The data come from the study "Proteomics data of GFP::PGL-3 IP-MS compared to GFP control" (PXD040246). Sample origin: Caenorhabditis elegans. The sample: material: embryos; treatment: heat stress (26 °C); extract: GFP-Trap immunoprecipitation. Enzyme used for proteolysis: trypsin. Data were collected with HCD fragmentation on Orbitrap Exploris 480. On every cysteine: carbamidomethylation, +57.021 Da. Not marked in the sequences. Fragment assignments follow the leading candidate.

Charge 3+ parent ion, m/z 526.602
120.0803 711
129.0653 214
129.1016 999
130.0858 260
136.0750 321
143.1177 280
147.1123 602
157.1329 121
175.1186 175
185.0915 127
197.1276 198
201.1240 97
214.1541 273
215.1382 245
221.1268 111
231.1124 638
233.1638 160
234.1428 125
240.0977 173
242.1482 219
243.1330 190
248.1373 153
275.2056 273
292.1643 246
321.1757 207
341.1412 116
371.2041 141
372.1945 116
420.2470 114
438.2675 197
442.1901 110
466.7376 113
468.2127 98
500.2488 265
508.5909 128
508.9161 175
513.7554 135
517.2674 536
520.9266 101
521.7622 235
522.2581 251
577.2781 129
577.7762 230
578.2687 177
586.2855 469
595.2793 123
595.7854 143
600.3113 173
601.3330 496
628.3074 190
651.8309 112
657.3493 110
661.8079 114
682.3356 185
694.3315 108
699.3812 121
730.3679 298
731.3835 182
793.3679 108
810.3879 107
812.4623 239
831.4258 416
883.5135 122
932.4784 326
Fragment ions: 147.1123 [y1] | 275.2056 [y2] | 438.2675 [y3] | 601.3330 [y4] | 730.3679 [y5] | 831.4258 [y6] | 932.4784 [y7] | 466.7376 [y7^2+] | 595.2793 [y9^2+] | 651.8309 [y10^2+] | 129.1016 [y1-H2O] | 130.0858 [y1-NH3] | 521.7622 [y8-H2O^2+] | 522.2581 [y8-NH3^2+] | 586.2855 [y9-H2O^2+] | 371.2041 [b3-H2O] | 372.1945 [b3-NH3] | 500.2488 [b4-H2O] | 628.3074 [b5-H2O] | 248.1373 [a2] | 520.9266 [precursor-NH3^3+] | 215.1382 [int. IE-CO] | 243.1330 [int. IE] | 292.1643 [int. YK] | 120.0803 [immonium F] | 136.0750 [immonium Y] | 595.7854 [y9^2+ 13C]
Potential peptides:
* QFIEQTTEYYKK [confident]
Mods: none | Chemical formula: C73H108N16O23 | Theoretical neutral mass: 1576.7773 Da | Intensity explained: 55% | Bonds covered: 9 of 11 | From protein: Cullin-5 (cul-5, Q23639) | Protein positions: 190-201 | Precursor neutral mass: 1576.784 Da